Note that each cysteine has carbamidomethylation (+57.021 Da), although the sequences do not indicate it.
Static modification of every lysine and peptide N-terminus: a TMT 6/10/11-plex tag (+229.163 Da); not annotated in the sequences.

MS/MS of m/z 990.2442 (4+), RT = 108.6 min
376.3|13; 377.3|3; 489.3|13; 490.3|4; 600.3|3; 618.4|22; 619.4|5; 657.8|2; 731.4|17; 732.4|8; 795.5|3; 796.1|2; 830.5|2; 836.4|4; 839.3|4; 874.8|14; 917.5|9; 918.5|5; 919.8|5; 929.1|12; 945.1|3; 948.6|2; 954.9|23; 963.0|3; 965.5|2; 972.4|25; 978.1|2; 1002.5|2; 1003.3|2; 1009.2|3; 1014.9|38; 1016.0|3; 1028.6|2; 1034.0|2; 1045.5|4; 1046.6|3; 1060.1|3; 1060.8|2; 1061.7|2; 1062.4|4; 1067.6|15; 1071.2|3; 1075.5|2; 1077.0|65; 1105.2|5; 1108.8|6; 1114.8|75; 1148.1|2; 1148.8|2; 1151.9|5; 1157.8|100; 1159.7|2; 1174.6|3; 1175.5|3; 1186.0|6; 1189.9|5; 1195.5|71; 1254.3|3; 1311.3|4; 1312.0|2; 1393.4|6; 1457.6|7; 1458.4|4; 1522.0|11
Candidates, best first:
#1 QLPVAHRPSVFQSPDDDEEEDYEQWLEIK	0.99
Theoretical neutral mass: 3956.9474 Da; Intensity explained: 27%; Backbone bonds with an ion: 12 of 28; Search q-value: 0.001; Protein: SURP and G-patch domain-containing protein 1 (Sugp1, Q8CH02); Taxon: Mus musculus; Stretches of unproven order: Q1-Q12, S13-D15, E18-D21
Peak annotations: 1014.9 (b24^3+); 618.4 (y3); 731.4 (y4); 874.8 (b21^3+); 376.3 (y1); 489.3 (y2); 929.1 (b22^3+); 917.5 (y5); 732.4 (y4 isotope); 619.4 (y3 isotope); 918.5 (y5 isotope); 1045.5 (y6); 1311.3 (b21^2+); 490.3 (y2 isotope); 1060.1 (b17^2+); 1046.6 (y6 isotope); 945.1 (b15^2+); 795.5 (b12^2+); 1174.6 (y7); 377.3 (y1 isotope); 1002.5 (b16^2+)

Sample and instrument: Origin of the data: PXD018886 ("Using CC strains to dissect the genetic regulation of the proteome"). The analysed material came from Mus musculus. Recorded for this sample: material: liver; strain: Collaborative Cross inbred strains (mixed); mixed: 10 Collaborative Cross mice of both sexes plus pooled reference channel. Digestion of the proteins employed trypsin. For these measurements the instrument was Orbitrap Fusion Lumos and fragmentation was done by CID. The fragment scans are low resolution (about ±0.5 m/z).